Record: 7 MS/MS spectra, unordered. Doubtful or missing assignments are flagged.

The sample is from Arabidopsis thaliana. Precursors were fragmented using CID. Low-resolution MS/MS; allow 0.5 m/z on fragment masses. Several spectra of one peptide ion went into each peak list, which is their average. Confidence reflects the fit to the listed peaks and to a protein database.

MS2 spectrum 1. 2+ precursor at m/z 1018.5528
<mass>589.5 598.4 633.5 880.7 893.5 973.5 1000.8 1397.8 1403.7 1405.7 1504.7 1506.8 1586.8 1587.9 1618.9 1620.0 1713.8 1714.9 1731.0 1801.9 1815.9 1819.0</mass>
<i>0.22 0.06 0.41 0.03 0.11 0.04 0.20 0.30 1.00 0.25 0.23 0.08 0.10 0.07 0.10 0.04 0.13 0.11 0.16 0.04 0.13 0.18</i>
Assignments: y9+ (1403.7), y10+ (1504.7), b3+ (633.5), b5+ (893.5), b9+ (1397.8)
First choice: [iTRAQ8plex]-NLTPYEFVEGMK[iTRAQ8plex]
Confidence: 0.90
Other possibilities: n/a
Molecular formula: C79[13C]14H146N20[15N]2O26S; Calculated monoisotopic mass: 2035.0910 Da; Cleavages seen: 4 of 11

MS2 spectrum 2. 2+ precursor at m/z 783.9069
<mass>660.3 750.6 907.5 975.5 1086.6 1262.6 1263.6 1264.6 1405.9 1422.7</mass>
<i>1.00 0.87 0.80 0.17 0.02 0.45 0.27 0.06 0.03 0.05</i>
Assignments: y5+ (660.3), y8+ (975.5), b6+ (907.5), y9-H2O+ (1086.6)
First choice: [iTRAQ8plex]-SAESLDGWEIR
Confidence: 0.60
Other possibilities: n/a

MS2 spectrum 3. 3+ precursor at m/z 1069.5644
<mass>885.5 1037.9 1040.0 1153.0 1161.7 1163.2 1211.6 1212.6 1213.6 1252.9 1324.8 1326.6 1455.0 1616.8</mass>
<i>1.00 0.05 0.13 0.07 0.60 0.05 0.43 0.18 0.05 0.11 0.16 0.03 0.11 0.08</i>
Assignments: y7+ (885.5), y10+ (1211.6), y11+ (1324.8), y13+ (1616.8), y17++ (1040.0), y21++ (1252.9), b18++ (1161.7), y10+ M+1 (1212.6)
First choice: [iTRAQ8plex]-GLDIPNVDLVIHYELPNDPETFVHR
Confidence: 0.90
Other possibilities: n/a
Molecular formula: C139[13C]7H224N37[15N]O43; Calculated monoisotopic mass: 3205.6715 Da; Cleavages seen: 6 of 24

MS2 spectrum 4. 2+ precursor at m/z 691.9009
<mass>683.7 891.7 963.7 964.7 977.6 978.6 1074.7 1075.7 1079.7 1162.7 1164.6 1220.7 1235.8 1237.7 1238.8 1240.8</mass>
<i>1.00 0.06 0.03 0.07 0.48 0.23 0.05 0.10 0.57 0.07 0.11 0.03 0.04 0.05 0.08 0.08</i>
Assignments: y9+ (977.6), y9+ M+1 (978.6)
First choice: [iTRAQ8plex]-TFGSIITSPR
Confidence: 0.60
Other possibilities: n/a

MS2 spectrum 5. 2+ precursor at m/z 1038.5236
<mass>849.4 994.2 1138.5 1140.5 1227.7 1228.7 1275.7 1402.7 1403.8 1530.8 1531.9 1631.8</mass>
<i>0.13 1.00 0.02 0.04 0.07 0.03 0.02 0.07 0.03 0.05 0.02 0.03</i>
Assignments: y11+ (1227.7), b5+ (849.4), b10+ (1402.7), b11+ (1530.8), b12+ (1631.8), y11+ M+1 (1228.7), b10+ M+1 (1403.8), b11+ M+1 (1531.9)
First choice: [iTRAQ8plex]-NSDIDPQEAQQTLEIA
Confidence: 0.90
Other possibilities: n/a
Molecular formula: C80[13C]7H142N23[15N]O34; Calculated monoisotopic mass: 2075.0325 Da; Cleavages seen: 4 of 15

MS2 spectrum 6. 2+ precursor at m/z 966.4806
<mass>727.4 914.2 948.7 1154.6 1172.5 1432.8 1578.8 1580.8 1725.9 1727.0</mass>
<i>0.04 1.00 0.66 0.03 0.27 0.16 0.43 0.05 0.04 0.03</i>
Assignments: y10+ (1172.5), b11+ (1578.8), b12+ (1725.9), y6-H2O+ (727.4), y10-H2O+ (1154.6), b12+ M+1 (1727.0)
First choice: [iTRAQ8plex]-LNEVLEGQDEFFTS
Confidence: 0.60
Other possibilities: n/a

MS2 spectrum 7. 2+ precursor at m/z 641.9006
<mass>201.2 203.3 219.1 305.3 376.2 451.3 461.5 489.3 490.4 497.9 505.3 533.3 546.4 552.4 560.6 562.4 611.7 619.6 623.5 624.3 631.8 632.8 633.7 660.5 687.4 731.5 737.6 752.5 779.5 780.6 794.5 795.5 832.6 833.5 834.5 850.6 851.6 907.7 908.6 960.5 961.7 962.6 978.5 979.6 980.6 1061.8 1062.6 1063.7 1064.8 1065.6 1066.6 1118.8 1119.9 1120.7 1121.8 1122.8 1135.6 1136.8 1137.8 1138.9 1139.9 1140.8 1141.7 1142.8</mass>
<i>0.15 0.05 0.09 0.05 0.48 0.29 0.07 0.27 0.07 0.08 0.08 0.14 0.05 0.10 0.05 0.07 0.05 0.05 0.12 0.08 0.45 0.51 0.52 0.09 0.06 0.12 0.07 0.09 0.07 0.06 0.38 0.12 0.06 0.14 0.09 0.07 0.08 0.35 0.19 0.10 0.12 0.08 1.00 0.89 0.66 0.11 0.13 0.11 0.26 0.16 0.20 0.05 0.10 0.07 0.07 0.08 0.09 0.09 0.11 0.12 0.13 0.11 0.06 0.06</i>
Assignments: y1+ (451.3), y2+ (552.4), y3+ (623.5), y4+ (737.6), y5+ (794.5), y6+ (907.7), b1+ (376.2), b2+ (489.3), b3+ (546.4), b4+ (660.5), b5+ (731.5), b6+ (832.6), a2+ (461.5), precursor-H2O++ (632.8), b2+ M+1 (490.4), y5+ M+1 (795.5), y6+ M+1 (908.6)
First choice: [iTRAQ8plex]-AIGNATK[iTRAQ8plex]
Confidence: 0.99
Other possibilities: n/a
Molecular formula: C42[13C]14H99N15[15N]2O16; Calculated monoisotopic mass: 1281.7866 Da; Cleavages seen: 6 of 6